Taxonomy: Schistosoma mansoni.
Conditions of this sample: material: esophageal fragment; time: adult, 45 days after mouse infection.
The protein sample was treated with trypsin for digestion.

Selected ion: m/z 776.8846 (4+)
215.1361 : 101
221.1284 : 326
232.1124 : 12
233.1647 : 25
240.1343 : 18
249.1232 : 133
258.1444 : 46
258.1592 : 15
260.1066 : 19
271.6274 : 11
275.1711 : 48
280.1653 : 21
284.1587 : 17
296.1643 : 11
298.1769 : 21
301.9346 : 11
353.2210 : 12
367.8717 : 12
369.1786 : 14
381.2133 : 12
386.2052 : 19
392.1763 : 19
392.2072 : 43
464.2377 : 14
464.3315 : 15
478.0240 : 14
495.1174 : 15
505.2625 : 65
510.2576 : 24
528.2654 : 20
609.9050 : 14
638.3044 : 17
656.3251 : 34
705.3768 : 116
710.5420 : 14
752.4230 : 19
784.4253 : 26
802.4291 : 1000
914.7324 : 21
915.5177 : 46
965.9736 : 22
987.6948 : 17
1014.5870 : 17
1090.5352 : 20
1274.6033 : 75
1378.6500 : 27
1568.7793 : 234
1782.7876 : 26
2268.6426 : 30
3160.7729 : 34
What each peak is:
- 221.13: a2+
- 232.11: int(VC[Carbamidomethyl]-CO)
- 249.12: b2+
- 258.14: y2-NH3+
- 260.11: int(VC[Carbamidomethyl])
- 275.17: y2+
- 280.17: int(IPS-H2O)
- 298.18: int(IPS)
- 386.21: y3-H2O+
- 505.26: y4+
- 528.27: int(PSITE)
- 656.33: int(PSITEQ)
- 705.38: y6+
- 784.43: y7-H2O+
- 802.43: y7+
- 915.52: y8+
- 1014.59: y9+
Best match: TFMGSVSDYVIHHANTAVC[Carbamidomethyl]VIPSITEQK
Assignment confidence: high
Modifications: carbamidomethylation on C19
Elemental formula: C136H214N36O43S2
Calculated monoisotopic mass: 3103.5107 Da
Residues whose order the peaks leave open: T1-F2, M3-C19, S23-I24, T25-E26, Q27-K28